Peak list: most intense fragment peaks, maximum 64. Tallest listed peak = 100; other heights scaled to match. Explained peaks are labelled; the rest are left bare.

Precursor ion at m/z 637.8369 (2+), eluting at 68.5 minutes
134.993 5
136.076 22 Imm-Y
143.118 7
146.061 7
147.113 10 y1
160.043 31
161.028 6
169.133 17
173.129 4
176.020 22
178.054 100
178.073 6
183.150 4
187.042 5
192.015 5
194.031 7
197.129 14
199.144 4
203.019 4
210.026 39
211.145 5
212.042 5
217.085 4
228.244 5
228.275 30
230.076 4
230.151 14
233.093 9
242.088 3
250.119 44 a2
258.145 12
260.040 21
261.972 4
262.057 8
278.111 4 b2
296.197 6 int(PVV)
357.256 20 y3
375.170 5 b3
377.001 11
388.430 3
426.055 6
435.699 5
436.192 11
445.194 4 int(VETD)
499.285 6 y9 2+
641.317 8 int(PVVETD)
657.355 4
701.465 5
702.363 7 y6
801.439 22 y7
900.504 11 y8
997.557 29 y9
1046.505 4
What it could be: {"NYPVVETDPLK": "high, 99%"}
Mods: none
Chemical formula: C58H91N13O19
Error: +3.0 ppm
Share of listed intensity explained: 30%
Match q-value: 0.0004
Observed mass: 1273.659 Da

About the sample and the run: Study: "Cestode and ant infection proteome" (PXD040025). The sample comes from Temnothorax nylanderi. The digest was prepared with trypsin. The spectra come from Q Exactive HF, and fragmentation was by HCD.